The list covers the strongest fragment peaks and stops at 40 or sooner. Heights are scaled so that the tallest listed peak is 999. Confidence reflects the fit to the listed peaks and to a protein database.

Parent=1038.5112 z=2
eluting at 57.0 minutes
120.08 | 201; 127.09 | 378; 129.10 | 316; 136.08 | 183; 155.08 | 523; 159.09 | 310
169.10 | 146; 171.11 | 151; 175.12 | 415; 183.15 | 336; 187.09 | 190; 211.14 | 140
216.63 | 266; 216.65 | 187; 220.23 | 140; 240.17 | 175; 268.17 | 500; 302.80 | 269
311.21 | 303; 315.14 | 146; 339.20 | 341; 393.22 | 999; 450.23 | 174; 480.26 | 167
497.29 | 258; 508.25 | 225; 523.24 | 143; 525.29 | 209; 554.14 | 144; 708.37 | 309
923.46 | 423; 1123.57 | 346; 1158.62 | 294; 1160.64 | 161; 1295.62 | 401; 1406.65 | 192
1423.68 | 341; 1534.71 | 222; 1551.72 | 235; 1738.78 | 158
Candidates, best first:
- GPIAWQQGDTVSQTVDAFR, 0.99
Modified residues: none | Precursor mass error: +0.3 ppm | Intensity explained: 68% | Cleavages seen: 12 of 18 | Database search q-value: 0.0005 | Precursor neutral mass: 2075.008 Da
Fragment ions: 393.22 [y3], 155.08 [b2], 268.17 [b3], 923.46 [y8], 175.12 [y1], 1295.62 [y12], 127.09 [a2], 1123.57 [y10], 1423.68 [y13], 339.20 [b4], 159.09 [imm W], 708.37 [y6], 311.21 [a4], 497.29 [a5], 1551.72 [y14], 508.25 [y4], 1534.71 [y14-NH3], 525.29 [b5], 120.08 [imm F], 1406.65 [y13-NH3], 240.17 [a3], 315.14 [internal WQ]

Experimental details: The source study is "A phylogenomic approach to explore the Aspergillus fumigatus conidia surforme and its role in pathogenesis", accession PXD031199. The sample: material: conidial surface peptides (trypsin shaving); medium: potato dextrose agar. Proteins were cut into peptides with trypsin. The instrument in this experiment was Q Exactive HF.